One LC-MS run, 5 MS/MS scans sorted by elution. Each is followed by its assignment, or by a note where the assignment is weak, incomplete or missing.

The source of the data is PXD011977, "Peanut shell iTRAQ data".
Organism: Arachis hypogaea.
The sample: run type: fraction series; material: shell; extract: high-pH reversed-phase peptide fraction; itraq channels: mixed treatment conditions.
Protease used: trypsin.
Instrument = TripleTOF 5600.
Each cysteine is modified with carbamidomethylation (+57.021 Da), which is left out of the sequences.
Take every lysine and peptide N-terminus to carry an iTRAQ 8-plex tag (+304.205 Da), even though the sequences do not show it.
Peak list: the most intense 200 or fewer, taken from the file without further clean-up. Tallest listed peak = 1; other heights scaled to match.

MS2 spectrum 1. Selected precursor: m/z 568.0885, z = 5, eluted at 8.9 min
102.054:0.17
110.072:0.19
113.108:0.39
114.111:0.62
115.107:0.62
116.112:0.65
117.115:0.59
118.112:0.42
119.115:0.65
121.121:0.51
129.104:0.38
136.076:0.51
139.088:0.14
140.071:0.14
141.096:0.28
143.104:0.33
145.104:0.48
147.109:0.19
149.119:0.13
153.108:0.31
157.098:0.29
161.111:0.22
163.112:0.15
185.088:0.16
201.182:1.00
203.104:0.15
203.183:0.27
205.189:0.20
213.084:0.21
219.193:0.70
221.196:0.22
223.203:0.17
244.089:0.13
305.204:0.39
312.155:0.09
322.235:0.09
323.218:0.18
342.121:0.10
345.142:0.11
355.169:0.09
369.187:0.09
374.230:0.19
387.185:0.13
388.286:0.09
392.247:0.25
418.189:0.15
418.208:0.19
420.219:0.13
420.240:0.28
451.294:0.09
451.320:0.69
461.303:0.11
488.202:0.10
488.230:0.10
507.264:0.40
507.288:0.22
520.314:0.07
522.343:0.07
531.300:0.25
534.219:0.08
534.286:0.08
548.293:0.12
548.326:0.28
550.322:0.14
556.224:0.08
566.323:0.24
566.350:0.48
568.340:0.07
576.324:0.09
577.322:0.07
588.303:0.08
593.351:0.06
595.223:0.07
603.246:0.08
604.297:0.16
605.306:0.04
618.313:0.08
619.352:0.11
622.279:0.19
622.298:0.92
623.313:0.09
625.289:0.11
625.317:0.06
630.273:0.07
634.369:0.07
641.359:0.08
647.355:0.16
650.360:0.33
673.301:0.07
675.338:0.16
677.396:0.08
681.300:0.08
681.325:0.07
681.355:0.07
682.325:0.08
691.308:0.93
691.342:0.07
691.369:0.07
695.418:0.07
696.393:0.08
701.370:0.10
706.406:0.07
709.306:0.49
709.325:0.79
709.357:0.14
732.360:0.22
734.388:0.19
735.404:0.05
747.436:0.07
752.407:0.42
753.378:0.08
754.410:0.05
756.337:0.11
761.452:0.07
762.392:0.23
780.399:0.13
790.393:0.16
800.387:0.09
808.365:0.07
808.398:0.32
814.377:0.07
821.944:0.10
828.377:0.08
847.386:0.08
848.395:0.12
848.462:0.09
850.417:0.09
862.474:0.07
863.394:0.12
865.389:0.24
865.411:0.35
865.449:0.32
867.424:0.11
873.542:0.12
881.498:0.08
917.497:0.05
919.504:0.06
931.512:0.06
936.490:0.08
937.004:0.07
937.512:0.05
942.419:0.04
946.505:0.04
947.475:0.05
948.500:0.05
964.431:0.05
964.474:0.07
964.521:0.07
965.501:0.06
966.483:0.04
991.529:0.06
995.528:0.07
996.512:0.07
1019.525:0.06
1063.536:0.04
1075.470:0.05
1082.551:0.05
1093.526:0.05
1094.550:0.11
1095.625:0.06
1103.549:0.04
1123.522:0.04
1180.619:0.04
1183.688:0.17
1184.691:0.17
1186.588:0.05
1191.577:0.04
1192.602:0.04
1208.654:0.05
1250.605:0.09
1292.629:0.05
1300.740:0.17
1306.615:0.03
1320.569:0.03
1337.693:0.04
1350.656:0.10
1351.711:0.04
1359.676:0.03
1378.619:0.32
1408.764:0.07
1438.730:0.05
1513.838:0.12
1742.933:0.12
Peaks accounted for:
  451.32 y1
  566.35 y2
  752.41 y4
  650.36 y6++
  1742.93 y10
  936.49 y11++
  392.25 b1
  507.26 b2
  622.30 b3
  709.33 b4
  808.40 b5
  865.41 b6
  964.47 b7
  1093.53 b8
  548.33 y2-H2O
  677.40 y3-H2O
  734.39 y4-H2O
  735.40 y4-NH3
  641.36 y6-H2O++
  691.37 y7-NH3++
  604.30 b3-H2O
  691.31 b4-H2O
  790.39 b5-H2O
  847.39 b6-H2O
  946.51 b7-H2O
  681.33 a4
  780.40 a5
  345.14 int. TEN
  387.19 int. GVET
  761.45 int. NVDK
  102.05 imm. E
  113.11 reporter
  114.11 reporter
  115.11 reporter
  116.11 reporter
  117.12 reporter
  118.11 reporter
  119.12 reporter
  121.12 reporter
  605.31 b3-H2O 13C
  682.33 a4 13C
  848.40 b6-H2O 13C
  937.00 y11++ 13C
  937.51 y11++ 13C2
Top hit: SDDSVGVETENVDKGEDK at M+1, moderate or SDDSVGVETEN[Deamidated]VDKGEDK, very weak
Deamidation and a 13C precursor both add about 1 Da.

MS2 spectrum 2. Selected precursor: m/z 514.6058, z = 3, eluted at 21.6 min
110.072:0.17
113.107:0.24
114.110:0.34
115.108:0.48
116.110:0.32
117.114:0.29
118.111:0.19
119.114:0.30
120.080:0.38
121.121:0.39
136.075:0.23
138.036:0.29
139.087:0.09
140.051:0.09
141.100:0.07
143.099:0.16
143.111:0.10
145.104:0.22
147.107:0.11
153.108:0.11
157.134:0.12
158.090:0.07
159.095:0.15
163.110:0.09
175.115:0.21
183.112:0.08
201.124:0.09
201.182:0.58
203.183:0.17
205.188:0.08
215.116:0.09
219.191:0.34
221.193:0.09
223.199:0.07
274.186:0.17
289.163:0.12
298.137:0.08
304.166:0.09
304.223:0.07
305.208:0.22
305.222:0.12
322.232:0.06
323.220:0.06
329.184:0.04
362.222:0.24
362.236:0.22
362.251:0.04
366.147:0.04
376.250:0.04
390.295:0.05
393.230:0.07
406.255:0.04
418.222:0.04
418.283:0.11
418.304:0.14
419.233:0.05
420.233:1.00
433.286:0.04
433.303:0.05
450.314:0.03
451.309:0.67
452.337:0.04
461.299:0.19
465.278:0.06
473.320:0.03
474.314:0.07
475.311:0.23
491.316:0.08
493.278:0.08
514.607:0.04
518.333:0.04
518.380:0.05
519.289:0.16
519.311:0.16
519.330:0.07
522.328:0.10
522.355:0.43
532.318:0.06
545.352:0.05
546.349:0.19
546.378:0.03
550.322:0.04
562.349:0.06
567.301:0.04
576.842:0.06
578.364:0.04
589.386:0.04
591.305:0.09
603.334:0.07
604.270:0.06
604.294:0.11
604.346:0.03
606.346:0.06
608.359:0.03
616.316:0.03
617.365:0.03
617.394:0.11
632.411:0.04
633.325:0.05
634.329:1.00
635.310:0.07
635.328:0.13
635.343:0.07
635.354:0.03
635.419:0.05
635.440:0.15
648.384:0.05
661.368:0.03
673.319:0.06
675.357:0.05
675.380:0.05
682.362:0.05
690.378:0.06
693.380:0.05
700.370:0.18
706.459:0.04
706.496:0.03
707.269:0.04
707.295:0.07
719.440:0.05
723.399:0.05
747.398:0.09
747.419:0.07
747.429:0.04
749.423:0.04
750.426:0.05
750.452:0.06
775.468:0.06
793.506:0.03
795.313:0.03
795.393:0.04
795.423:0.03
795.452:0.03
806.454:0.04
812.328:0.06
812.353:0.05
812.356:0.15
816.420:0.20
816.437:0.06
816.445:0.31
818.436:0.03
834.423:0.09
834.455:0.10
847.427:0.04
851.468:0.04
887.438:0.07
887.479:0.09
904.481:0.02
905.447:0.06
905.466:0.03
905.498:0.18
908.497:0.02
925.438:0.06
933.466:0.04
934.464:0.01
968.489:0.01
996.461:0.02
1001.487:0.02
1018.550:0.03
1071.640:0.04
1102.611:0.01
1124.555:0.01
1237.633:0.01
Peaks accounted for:
  175.12 y1
  274.19 y2
  591.31 y5
  690.38 y6
  818.44 y7
  933.47 y8
  362.24 b1
  461.30 b2
  608.36 b3
  723.40 b4
  851.47 b5
  158.09 y1-NH3
  834.42 b5-NH3
  433.30 a2
  305.21 intact tag
  113.11 reporter
  114.11 reporter
  115.11 reporter
  116.11 reporter
  117.11 reporter
  118.11 reporter
  119.11 reporter
  121.12 reporter
  934.46 y8 13C
Top hit: GVFDQVTTDVR at M+1, strong
Share of listed intensity explained: 22% | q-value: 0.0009 | Order not shown by the fragments: T7-D9

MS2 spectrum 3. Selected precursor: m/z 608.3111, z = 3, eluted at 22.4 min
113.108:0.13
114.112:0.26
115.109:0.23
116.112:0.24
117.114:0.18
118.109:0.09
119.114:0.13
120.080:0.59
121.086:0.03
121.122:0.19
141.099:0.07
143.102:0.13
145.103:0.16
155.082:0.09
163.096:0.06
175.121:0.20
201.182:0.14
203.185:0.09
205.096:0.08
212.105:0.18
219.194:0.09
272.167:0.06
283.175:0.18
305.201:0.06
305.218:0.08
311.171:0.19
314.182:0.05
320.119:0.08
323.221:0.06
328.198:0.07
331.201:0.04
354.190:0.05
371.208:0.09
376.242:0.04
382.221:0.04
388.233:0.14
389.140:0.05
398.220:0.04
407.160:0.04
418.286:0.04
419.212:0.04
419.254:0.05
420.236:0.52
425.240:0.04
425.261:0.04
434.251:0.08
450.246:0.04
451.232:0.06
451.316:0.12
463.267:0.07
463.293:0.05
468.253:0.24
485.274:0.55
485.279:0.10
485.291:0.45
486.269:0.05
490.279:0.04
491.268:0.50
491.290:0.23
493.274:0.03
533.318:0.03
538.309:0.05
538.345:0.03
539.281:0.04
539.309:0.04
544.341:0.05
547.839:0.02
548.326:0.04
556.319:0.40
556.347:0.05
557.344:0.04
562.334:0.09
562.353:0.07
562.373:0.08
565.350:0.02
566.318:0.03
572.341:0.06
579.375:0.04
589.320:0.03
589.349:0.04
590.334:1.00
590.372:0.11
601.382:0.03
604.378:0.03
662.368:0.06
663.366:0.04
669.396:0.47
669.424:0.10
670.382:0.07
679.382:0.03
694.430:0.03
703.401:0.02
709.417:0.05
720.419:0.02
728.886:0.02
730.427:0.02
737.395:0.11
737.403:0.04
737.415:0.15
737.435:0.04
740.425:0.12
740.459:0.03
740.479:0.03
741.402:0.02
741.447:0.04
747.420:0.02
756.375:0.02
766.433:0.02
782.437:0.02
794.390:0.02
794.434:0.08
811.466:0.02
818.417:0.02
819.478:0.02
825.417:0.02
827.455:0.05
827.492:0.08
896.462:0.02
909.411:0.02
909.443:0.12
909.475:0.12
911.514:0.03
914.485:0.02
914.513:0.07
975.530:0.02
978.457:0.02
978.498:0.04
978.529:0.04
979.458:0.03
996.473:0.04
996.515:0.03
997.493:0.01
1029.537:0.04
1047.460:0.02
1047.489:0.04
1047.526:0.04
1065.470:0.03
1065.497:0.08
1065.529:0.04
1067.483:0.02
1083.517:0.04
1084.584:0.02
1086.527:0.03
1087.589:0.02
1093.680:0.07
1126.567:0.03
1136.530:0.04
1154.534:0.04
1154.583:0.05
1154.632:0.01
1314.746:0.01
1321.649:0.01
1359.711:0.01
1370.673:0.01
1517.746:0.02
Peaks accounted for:
  175.12 y1
  331.20 y3
  388.23 y4
  485.28 y5
  556.32 y6
  669.40 y7
  740.43 y8
  827.46 y9
  914.51 y10
  1029.54 y11
  1086.53 y12
  420.24 b1
  491.27 b2
  590.33 b3
  737.42 b4
  794.43 b5
  909.48 b6
  996.47 b7
  1083.52 b8
  1154.58 b9
  314.18 y3-NH3
  371.21 y4-NH3
  468.25 y5-NH3
  539.28 y6-NH3
  896.46 y10-H2O
  572.34 b3-H2O
  978.50 b7-H2O
  979.46 b7-NH3
  1065.53 b8-H2O
  1136.53 b9-H2O
  1321.65 b11-NH3
  463.29 a2
  562.35 a3
  709.42 a4
  766.43 a5
  1126.57 a9
  155.08 int. PG
  205.10 int. FG
  212.11 int. PGG
  311.17 int. PGGV
  320.12 int. FGD
  113.11 reporter
  114.11 reporter
  115.11 reporter
  116.11 reporter
  117.11 reporter
  118.11 reporter
  119.11 reporter
  121.12 reporter
  997.49 b7 13C
Top hit: N[Deamidated]AVFGDSSALAPGGVR, very strong
Share of listed intensity explained: 52% | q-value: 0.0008 | Order not shown by the fragments: G14-V15

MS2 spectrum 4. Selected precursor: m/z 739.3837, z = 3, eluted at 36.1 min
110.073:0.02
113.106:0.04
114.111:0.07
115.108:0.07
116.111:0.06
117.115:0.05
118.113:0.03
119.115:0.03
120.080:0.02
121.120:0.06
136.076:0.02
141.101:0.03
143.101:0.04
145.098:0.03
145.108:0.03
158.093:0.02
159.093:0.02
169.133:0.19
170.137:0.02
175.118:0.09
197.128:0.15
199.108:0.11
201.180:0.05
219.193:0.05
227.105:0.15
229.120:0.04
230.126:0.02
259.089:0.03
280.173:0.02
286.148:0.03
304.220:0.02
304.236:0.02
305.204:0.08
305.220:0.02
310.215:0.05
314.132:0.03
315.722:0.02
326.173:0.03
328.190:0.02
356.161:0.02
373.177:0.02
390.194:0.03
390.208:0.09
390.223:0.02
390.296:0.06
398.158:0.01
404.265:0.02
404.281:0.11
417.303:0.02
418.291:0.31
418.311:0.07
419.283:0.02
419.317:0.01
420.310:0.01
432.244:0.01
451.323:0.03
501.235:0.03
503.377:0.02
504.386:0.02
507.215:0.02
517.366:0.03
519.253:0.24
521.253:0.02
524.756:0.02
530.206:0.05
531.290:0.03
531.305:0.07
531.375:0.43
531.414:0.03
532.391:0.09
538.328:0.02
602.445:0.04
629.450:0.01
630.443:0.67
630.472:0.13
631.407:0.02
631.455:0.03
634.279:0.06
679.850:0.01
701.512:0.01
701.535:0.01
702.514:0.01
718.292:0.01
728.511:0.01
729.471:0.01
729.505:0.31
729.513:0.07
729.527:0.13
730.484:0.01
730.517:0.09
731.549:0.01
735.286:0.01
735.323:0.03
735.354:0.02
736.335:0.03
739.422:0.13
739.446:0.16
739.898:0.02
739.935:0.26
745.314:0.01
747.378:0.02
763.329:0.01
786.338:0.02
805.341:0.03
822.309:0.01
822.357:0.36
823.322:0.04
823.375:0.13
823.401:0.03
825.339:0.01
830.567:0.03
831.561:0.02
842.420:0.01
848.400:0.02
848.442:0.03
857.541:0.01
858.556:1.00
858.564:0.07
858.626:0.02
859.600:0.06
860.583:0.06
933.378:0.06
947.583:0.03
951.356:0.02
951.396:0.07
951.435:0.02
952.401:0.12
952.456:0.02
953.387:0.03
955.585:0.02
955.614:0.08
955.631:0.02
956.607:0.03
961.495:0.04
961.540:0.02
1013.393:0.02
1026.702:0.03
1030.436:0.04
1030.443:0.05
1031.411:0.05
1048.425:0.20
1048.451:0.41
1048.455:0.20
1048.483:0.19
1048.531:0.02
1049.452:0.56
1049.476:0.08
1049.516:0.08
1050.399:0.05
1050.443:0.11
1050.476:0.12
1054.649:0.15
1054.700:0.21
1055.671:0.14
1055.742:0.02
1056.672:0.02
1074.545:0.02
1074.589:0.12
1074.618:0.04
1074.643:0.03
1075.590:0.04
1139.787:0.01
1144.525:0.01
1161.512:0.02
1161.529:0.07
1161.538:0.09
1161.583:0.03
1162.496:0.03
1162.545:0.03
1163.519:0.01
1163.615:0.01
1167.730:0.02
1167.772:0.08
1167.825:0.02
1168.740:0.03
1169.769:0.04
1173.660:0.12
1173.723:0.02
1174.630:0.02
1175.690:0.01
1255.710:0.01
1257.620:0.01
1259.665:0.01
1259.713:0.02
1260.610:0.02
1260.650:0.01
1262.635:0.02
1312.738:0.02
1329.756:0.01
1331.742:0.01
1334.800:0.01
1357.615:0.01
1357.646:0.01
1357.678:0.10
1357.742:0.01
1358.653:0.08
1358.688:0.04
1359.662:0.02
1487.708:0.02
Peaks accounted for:
  175.12 y1
  390.21 y3
  519.25 y4
  634.28 y5
  735.32 y6
  822.36 y7
  951.40 y8
  1048.46 y9
  1161.54 y10
  1260.61 y11
  1357.68 y12
  418.29 b1
  531.38 b2
  630.44 b3
  729.51 b4
  858.56 b5
  955.61 b6
  1054.70 b7
  1167.77 b8
  158.09 y1-NH3
  286.15 y2-NH3
  373.18 y3-NH3
  501.24 y4-H2O
  718.29 y6-NH3
  805.34 y7-NH3
  933.38 y8-H2O
  1030.44 y9-H2O
  1031.41 y9-NH3
  1144.53 y10-NH3
  735.35 y13-NH3++
  390.30 a1
  503.38 a2
  602.45 a3
  701.51 a4
  830.57 a5
  310.22 int. PVL
  314.13 int. PES
  326.17 int. VEP
  328.19 int. VVE
  530.21 int. PESTD
  113.11 reporter
  114.11 reporter
  115.11 reporter
  116.11 reporter
  117.12 reporter
  118.11 reporter
  119.12 reporter
  121.12 reporter
  504.39 a2 13C
  631.46 b3 13C
  702.51 a4 13C
  730.52 b4 13C
  736.34 y6 13C
  831.56 a5 13C
  952.40 y8 13C
  956.61 b6 13C
  1049.45 y9 13C
  1162.55 y10 13C
  1358.69 y12 13C
Top hit: LIVVEPVLPESTDESQR at M+1, strong
Share of listed intensity explained: 41% | Order not shown by the fragments: S15-Q16

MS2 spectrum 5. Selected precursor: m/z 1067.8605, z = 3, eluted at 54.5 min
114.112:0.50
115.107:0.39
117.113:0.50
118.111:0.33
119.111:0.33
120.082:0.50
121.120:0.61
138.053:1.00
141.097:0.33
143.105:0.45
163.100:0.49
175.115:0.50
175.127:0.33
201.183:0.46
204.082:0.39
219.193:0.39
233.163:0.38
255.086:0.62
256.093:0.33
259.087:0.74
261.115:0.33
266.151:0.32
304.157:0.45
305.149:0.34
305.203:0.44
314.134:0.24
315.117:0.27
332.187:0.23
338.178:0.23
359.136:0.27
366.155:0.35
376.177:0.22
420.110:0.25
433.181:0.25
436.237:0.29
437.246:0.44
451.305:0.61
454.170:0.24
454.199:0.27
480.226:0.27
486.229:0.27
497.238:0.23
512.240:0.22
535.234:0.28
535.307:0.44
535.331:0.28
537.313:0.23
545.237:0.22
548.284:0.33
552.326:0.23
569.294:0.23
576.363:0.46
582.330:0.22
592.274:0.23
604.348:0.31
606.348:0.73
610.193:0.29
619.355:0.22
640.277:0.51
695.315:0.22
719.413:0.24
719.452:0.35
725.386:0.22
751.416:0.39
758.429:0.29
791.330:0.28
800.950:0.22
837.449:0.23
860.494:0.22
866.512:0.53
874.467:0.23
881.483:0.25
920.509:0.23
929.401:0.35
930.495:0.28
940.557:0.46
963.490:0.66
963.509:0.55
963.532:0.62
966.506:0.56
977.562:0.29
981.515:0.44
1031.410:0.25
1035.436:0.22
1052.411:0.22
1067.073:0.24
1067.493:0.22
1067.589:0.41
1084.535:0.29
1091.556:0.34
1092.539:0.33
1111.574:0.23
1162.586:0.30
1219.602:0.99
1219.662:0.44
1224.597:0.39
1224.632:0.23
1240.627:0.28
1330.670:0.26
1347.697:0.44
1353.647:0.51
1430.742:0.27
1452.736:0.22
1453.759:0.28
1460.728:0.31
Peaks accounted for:
  175.12 y1
  963.51 y8
  1091.56 y10
  1162.59 y11
  1219.60 y12
  1347.70 y13
  1460.73 y14
  436.24 b1
  535.33 b2
  606.35 b3
  719.45 b4
  866.51 b5
  981.52 b6
  1224.63 b8
  1353.65 b9
  1452.74 b10
  1330.67 y13-NH3
  837.45 y17-H2O++
  963.53 b6-H2O
  376.18 int. LFD
  114.11 reporter
  115.11 reporter
  117.11 reporter
  118.11 reporter
  119.11 reporter
  121.12 reporter
  1453.76 b10 13C
Top hit: MVALFDNEEVGSGSIQGAGAPTMFQAIR at M+1, very strong
Share of listed intensity explained: 30% | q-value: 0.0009 | Order not shown by the fragments: N7-E8, G11-S14, G19-A20, P21-I27